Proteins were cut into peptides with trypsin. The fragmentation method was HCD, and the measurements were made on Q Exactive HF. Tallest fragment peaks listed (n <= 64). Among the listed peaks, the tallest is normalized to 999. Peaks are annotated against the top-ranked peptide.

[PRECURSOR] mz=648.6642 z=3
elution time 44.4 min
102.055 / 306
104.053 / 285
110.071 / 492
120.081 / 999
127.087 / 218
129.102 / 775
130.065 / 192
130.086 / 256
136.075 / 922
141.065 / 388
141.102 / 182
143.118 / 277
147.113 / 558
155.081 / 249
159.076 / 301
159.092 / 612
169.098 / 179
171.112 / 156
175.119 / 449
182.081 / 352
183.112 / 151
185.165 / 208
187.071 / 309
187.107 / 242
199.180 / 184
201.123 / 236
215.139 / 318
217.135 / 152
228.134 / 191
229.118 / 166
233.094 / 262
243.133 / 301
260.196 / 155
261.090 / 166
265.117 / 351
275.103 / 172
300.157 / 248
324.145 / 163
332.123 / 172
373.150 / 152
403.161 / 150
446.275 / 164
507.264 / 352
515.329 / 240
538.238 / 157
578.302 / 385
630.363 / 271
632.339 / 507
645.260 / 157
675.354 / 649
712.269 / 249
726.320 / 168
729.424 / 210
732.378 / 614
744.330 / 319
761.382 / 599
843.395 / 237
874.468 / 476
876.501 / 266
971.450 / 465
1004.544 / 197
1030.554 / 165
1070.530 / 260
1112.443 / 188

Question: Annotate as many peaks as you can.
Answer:
y1	147.113
y2	260.196
y3	446.275
y5	632.339
y6	761.382
y7	874.468
y9	1030.554
b6	645.260
b7	744.330
b8	843.395
b10	971.450
b11	1070.530
y1-H2O	129.102
y1-NH3	130.086
y9-NH3²⁺	507.264
b7-H2O	726.320
internal VAG	228.134
internal IEG	300.157
internal GEW	373.150
E immonium	102.055
H immonium	110.071
Y immonium	136.075
W immonium	159.092

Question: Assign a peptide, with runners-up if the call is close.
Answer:
  YAEHGSVVAGVIEGEWLK [0.99]

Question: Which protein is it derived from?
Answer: Fanconi-associated nuclease (PCOR1329_LOCUS77473, A0ABN9XK70, Prorocentrum cordatum), residues 138 to 155.

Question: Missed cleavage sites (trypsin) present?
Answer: None present.

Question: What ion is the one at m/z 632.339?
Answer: At m/z 632.339: y5, corresponding to the last 5 residues (GEWLK), charge 1+.